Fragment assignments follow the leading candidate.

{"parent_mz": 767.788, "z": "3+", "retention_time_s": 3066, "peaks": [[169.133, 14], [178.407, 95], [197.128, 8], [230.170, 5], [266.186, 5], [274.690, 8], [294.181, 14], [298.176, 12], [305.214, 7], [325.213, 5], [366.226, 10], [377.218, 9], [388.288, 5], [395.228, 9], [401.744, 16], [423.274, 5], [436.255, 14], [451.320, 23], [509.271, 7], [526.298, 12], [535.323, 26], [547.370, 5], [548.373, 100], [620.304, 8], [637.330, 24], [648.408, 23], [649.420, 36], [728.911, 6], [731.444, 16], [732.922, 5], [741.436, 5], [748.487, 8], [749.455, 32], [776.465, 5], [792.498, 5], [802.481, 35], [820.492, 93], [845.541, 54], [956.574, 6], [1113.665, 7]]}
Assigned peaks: [(451.32, "y1"), (548.37, "y2"), (274.69, "y2++"), (649.42, "y3"), (325.21, "y3++"), (748.49, "y4"), (845.54, "y5"), (423.27, "y5++"), (741.44, "y11++"), (436.26, "b1"), (535.32, "b2"), (648.41, "b3"), (749.46, "b4"), (820.49, "b5"), (1113.67, "b8"), (956.57, "y6-NH3"), (732.92, "y11-NH3++"), (731.44, "b4-H2O"), (802.48, "b5-H2O"), (792.50, "a5"), (169.13, "internal-PV-CO"), (197.13, "internal-PV"), (294.18, "internal-PPV"), (298.18, "internal-PVT"), (395.23, "internal-PPVT"), (509.27, "internal-PPVTN"), (637.33, "internal-PPVTNQ"), (305.21, "tag ion")]
Ranking:
  [TMTpro]-MVITAPPVTNQPVTPK[TMTpro]: confident, 99%
Molecular formula: C92[13C]14H179N21[15N]4O28S
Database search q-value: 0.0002
Taxon: Homo sapiens
Precursor neutral mass: 2300.342 Da
Residues the ladder does not order: P6-V8, T9-Q11

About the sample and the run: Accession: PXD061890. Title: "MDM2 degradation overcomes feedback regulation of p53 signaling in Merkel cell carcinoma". Sample: Homo sapiens. Peptides were generated by digestion with trypsin. Instrument and fragmentation method: Orbitrap Fusion Lumos, HCD.